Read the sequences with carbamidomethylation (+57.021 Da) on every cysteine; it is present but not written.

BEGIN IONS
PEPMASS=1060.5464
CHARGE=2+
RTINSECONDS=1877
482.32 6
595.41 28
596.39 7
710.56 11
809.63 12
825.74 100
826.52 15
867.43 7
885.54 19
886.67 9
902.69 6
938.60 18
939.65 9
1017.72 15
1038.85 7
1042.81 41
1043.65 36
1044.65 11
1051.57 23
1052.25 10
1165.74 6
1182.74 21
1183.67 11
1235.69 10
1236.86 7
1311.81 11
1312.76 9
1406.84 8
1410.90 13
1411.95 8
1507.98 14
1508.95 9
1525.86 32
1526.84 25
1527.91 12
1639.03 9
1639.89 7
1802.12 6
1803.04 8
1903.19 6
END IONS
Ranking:
  EILDSRGNPTVEVDLYTAK | secure
Modified residues: none | Formula: C92H150N24O33 | Precursor error: -0.7 ppm | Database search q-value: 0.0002 | Neutral mass: 2119.078 Da
Explained peaks: 482.32 y4; 595.41 y5; 596.39 y5 isotope; 710.56 y6; 809.63 y7; 825.74 y15 2+; 867.43 b8-H2O; 885.54 b8; 886.67 b8 isotope; 938.60 y8; 939.65 y8 isotope; 1051.57 precursor-H2O 2+; 1165.74 b11-NH3; 1182.74 b11; 1183.67 b11 isotope; 1235.69 y11; 1236.86 y11 isotope; 1311.81 b12; 1312.76 b12 isotope; 1406.84 y13; 1410.90 b13; 1411.95 b13 isotope; 1507.98 b14-H2O; 1508.95 b14-H2O isotope; 1525.86 b14; 1526.84 b14 isotope; 1639.03 b15; 1639.89 b15 isotope; 1802.12 b16; 1803.04 b16 isotope; 1903.19 b17

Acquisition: The biological source of the sample is Mus musculus. The protease used was trypsin. Acquisition was done on LTQ Orbitrap Velos. Fragment masses are of low resolution, good to about 0.5 m/z.